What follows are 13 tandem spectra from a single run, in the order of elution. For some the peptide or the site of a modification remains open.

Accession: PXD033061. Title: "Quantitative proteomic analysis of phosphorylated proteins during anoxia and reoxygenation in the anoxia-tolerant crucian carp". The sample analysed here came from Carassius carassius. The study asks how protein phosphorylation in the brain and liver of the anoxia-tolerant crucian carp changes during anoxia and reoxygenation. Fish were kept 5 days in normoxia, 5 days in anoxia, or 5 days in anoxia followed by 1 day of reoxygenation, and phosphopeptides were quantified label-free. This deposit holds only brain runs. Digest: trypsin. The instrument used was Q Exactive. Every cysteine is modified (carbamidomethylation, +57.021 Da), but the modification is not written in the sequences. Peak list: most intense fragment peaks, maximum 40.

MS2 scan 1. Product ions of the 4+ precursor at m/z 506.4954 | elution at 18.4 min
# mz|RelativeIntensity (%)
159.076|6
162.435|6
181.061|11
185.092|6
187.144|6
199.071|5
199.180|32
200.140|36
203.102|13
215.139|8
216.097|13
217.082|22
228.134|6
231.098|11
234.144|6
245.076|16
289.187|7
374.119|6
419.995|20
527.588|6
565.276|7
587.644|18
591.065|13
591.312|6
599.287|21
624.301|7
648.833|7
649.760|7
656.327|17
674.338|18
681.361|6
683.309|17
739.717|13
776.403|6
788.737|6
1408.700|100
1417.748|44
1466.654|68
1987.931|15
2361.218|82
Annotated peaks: 1466.654 [y14], 200.140 [a2], 683.309 [y13++], 289.187 [y3], 228.134 [b2]
Best candidate: NLTGGLTEDKSDGDKSDAAK via the M+1 peak (0.85)
Formula: C81H136N24O36; Theoretical neutral mass: 2020.9549 Da; Backbone bonds with an ion: 4 of 19

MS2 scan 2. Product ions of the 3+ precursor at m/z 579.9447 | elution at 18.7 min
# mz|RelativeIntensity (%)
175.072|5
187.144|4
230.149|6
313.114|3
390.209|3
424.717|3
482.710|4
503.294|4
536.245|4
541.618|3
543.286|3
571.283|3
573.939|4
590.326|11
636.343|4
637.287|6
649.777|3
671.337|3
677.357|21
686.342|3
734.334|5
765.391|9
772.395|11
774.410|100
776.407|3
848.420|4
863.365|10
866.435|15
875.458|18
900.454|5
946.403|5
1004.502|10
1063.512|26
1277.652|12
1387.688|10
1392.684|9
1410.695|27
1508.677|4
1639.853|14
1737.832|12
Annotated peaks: 1063.512 [y9], 1277.652 [y11], 772.395 [y7], 1387.688 [y12-H2O], 175.072 [a2], 900.454 [y8], 543.286 [y5], 313.114 [b3-H2O], 671.337 [y6]
Best candidate: DSQQTIYQTQHATSK via the M+2 peak (0.80) / DSQQ[+0.9840]TIYQTQHATSK via the M+1 peak (0.05)

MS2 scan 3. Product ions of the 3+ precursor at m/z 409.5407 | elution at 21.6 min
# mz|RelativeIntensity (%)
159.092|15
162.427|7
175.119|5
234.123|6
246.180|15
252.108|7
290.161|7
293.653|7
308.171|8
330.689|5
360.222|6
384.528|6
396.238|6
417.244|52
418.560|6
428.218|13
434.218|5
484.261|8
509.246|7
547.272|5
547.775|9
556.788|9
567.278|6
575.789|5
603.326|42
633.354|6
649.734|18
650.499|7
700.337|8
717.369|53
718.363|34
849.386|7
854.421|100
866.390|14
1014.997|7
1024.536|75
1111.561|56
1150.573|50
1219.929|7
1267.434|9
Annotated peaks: 854.421 [y7], 1024.536 [y9], 1111.561 [y10], 717.369 [y6], 417.244 [y4], 1150.573 [y11-H2O], 603.326 [y5], 246.180 [y2], 159.092 [W immonium], 866.390 [b9], 547.775 [y10-NH3++], 700.337 [y6-NH3], 308.171 [int(GLH)], 484.261 [y8++], 252.108 [int(HN)], 509.246 [b6], 293.653 [y5-NH3++], 360.222 [y3], 547.272 [y10-H2O++], 575.789 [y11-H2O++]
Best candidate: GGSGLHNWGNVK via the M+1 peak (0.99)
Formula: C53H80N18O16; Theoretical neutral mass: 1224.6000 Da; Backbone bonds with an ion: 9 of 11

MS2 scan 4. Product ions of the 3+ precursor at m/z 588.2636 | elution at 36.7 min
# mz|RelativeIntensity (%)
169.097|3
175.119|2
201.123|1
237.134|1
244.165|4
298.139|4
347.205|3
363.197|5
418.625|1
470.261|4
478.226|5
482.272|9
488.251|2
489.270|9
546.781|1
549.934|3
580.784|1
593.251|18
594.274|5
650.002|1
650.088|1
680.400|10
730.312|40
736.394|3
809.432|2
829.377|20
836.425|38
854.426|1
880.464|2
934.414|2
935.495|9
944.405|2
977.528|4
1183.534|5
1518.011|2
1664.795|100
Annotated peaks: 730.312 [y6], 836.425 [b8-H3PO4], 829.377 [y7], 593.251 [y5], 935.495 [b9-H3PO4], 482.272 [b4], 478.226 [y4], 1183.534 [y11-H3PO4], 363.197 [y3], 175.119 [y1], 934.414 [b8], 944.405 [y8], 237.134 [int(VH)]
Best candidate: RLPN[+0.9840]GS[+79.9663]IDVHDDTSR (0.90)
Formula: C68H112N23O30P; Theoretical neutral mass: 1761.7683 Da; Backbone bonds with an ion: 8 of 14

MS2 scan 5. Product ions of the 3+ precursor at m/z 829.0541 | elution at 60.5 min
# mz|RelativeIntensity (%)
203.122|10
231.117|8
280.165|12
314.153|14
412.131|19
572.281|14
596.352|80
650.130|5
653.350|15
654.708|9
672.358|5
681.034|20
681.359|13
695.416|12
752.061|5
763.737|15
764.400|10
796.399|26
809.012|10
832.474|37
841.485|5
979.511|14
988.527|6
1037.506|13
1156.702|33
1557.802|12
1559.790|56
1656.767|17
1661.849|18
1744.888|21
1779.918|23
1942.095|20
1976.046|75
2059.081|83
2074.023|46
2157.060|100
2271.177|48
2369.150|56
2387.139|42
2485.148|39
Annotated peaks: 2157.060 [y19-H3PO4], 596.352 [y5], 1976.046 [y18-H3PO4], 2074.023 [y18], 2485.148 [p], 832.474 [y7], 1156.702 [y10], 796.399 [p-H3PO4+++], 1779.918 [y16-H3PO4], 412.131 [b3], 653.350 [y11-H2O++], 314.153 [b3-H3PO4], 1037.506 [y18++], 695.416 [y6], 203.122 [a2], 231.117 [b2], 988.527 [y18-H3PO4++]
Best candidate: VMT[+79.9663]PVTS[+79.9663]GKTS[+79.9663]PVKHVPQPVR (0.40) / VMT[+79.9663]PVT[+79.9663]SGKTS[+79.9663]PVKHVPQPVR (0.15) / VMT[+79.9663]PVTSGKT[+79.9663]S[+79.9663]PVKHVPQPVR (0.15) / VMT[+79.9663]PVT[+79.9663]S[+79.9663]GKTSPVKHVPQPVR (0.10)

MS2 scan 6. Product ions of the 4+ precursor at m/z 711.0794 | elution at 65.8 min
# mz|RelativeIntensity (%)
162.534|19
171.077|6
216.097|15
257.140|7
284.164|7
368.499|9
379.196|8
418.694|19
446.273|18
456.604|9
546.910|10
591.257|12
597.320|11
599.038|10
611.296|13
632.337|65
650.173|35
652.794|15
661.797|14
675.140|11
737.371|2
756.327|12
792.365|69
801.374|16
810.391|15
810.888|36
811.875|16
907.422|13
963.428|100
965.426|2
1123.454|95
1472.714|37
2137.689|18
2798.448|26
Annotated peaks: nothing assigned
Best candidate: no peptide assigned

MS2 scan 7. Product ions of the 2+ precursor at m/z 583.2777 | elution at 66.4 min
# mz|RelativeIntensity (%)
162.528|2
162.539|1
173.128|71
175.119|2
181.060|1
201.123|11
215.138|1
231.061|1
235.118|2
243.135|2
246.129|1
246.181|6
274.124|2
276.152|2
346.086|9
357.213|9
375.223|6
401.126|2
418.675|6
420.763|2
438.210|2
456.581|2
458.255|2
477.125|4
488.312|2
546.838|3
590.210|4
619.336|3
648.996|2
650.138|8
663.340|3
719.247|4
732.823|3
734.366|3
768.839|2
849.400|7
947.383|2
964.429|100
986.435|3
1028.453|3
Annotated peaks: 964.429 [y8], 173.128 [a2], 201.123 [b2], 357.213 [y3-H2O], 346.086 [int(DDD)], 849.400 [y7], 246.181 [y2], 375.223 [y3], 477.125 [int(DDDM)], 734.366 [y6], 488.312 [y4], 243.135 [int(IE)], 231.061 [int(DD)], 215.138 [int(IE-CO)]
Best candidate: SIDDDMIEVK via the M+1 peak (0.99)
Formula: C48H81N11O20S; Theoretical neutral mass: 1163.5380 Da; Backbone bonds with an ion: 6 of 9

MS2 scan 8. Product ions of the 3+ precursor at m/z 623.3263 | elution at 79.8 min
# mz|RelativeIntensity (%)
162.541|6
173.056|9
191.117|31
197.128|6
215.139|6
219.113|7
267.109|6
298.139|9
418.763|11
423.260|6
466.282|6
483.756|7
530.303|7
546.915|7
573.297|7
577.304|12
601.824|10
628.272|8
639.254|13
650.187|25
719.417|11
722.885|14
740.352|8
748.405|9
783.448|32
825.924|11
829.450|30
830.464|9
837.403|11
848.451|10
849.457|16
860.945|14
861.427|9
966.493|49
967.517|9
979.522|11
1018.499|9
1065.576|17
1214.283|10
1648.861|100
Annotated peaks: 1648.861 [y14], 191.117 [a2], 829.450 [y7], 1065.576 [y9], 722.885 [y12++], 601.824 [y10++], 483.756 [y8++], 530.303 [y4], 219.113 [b2], 267.109 [int(EH)]
Best candidate: FAGFIEHVHGLELQNR via the M+1 peak (0.90)
Formula: C85H127N25O23; Theoretical neutral mass: 1865.9537 Da; Backbone bonds with an ion: 7 of 15

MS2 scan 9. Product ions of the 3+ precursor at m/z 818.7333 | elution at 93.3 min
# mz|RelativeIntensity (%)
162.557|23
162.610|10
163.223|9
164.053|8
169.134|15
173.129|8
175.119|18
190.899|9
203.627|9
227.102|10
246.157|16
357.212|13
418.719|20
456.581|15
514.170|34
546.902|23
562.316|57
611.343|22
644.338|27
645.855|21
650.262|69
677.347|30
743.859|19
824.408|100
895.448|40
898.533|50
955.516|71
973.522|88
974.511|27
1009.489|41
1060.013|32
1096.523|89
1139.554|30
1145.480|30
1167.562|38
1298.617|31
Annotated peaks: 824.408 [y7], 1096.523 [y10], 562.316 [y5], 1009.489 [y9], 895.448 [y8], 1167.562 [y11], 677.347 [y6], 1139.554 [b11-NH3], 357.212 [b3]
Best candidate: LKDLN[+0.9840]GQADSLMASNAFDTSQVK (0.85)
Formula: C103H168N28O39S; Theoretical neutral mass: 2453.1744 Da; Backbone bonds with an ion: 8 of 22

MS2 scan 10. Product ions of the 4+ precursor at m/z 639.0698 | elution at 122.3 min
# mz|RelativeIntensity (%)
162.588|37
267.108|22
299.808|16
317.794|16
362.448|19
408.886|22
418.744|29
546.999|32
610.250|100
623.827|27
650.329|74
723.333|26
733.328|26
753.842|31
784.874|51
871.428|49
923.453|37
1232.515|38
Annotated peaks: 610.250 [y5], 784.874 [y13++], 871.428 [b8], 923.453 [y8], 723.333 [y6], 733.328 [int(PTHFYS)], 267.108 [b2]
Best candidate: EHTLGSVFIPTHFYSIISSCEK via the M+1 peak (0.90)
Formula: C116H174N28O35S; Theoretical neutral mass: 2551.2417 Da; Backbone bonds with an ion: 6 of 21

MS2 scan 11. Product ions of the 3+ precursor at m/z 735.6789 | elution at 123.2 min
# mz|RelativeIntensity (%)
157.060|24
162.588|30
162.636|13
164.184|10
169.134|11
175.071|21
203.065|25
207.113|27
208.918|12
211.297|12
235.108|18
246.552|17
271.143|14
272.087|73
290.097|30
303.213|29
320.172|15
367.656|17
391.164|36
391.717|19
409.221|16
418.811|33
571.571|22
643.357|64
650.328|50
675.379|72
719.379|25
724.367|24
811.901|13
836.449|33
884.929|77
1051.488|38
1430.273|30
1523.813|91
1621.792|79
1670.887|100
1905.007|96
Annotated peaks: 1670.887 [y15-H3PO4], 1523.813 [y14-H3PO4], 1621.792 [y14], 884.929 [y15++], 272.087 [b3-H2O], 675.379 [y12-H3PO4++], 1051.488 [y8], 290.097 [b3], 303.213 [y2], 207.113 [int(SF-CO)], 203.065 [b2], 724.367 [y12++], 175.071 [a2], 235.108 [int(SF)]
Best candidate: SDSFFSSPVSLIQS[+79.9663]PQDKR (0.90)
Formula: C93H146N25O35P; Theoretical neutral mass: 2204.0151 Da; Backbone bonds with an ion: 7 of 18; Peptide ends: one end was not made by the enzyme

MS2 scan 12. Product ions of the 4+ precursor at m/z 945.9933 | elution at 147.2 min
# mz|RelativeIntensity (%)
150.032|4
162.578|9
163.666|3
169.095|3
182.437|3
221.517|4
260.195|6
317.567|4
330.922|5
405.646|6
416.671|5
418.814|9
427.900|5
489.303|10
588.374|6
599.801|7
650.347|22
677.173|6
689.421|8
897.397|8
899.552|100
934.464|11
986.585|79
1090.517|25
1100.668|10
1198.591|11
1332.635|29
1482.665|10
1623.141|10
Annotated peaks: 899.552 [y8], 986.585 [y9], 1332.635 [b25-NH3++], 1090.517 [b20++], 1198.591 [b11], 489.303 [y4], 689.421 [y6], 599.801 [b11++], 260.195 [y2], 588.374 [y5]
Best candidate: KKEPVGDDDTLPEEAQNLEALTGETLSPLTVTQIK via the M+1 peak (0.60)

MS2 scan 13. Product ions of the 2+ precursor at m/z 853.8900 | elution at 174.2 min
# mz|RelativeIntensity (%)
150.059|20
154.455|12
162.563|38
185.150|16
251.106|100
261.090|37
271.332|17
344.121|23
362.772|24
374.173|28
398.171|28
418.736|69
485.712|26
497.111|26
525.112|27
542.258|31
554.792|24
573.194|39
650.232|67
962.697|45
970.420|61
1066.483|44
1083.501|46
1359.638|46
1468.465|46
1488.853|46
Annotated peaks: 251.106 [y2], 970.420 [b9], 1083.501 [b10], 1066.483 [b10-NH3], 573.194 [b5], 374.173 [int(IME)], 344.121 [b3], 150.059 [y1]
Best candidate: NNN[+0.9840]NDIVNAIMELTM (0.40) / NN[+0.9840]NNDIVNAIMELTM (0.40) / N[+0.9840]NNNDIVNAIMELTM (0.10)